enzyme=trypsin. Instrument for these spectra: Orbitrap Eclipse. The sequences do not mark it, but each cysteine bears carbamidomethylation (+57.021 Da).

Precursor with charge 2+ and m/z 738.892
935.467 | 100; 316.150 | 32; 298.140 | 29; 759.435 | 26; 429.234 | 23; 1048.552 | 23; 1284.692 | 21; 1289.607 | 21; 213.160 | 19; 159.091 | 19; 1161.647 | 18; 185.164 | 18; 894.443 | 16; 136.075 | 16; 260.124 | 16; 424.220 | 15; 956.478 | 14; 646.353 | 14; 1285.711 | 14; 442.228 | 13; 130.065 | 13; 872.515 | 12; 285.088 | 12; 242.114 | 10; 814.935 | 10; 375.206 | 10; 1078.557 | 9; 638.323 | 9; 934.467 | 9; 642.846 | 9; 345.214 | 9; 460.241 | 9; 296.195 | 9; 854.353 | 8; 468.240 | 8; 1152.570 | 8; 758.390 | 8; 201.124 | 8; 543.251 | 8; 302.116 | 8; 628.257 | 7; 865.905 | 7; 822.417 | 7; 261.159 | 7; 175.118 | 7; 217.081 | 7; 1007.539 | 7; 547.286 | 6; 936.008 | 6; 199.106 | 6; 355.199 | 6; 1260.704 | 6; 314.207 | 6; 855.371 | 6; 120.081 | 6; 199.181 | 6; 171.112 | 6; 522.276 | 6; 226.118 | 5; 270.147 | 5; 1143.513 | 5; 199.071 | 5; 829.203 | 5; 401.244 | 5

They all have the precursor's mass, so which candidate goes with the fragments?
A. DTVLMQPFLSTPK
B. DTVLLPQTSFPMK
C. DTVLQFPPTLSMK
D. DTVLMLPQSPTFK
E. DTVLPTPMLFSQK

Selected: B, DTVLLPQTSFPMK. Matched b and y ions by option: 7 for A, 9 for B, 6 for C, 6 for D and 6 for E.

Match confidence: 0.99
Peaks accounted for:
ion	m/z
y3 +PMK	375.206
y4 +F	522.276
y8	935.467
y8++	468.240
y9 +L	1048.552
y11 +VL	1260.704
b2 +DT	217.081
b3 +V	316.150
b4 +L	429.234
b2-H2O	199.071
b3-H2O	298.140
TVL-H2O internal	296.195
TVL internal	314.207
imm. F	120.081
Further peaks fit a co-eluting peptide: WDPTANEDPEWILVEKDR [z=3] - y1 175.118, b2 302.116, y4 547.286, y5 646.353, y6 759.435, y7 872.515, y10 1284.692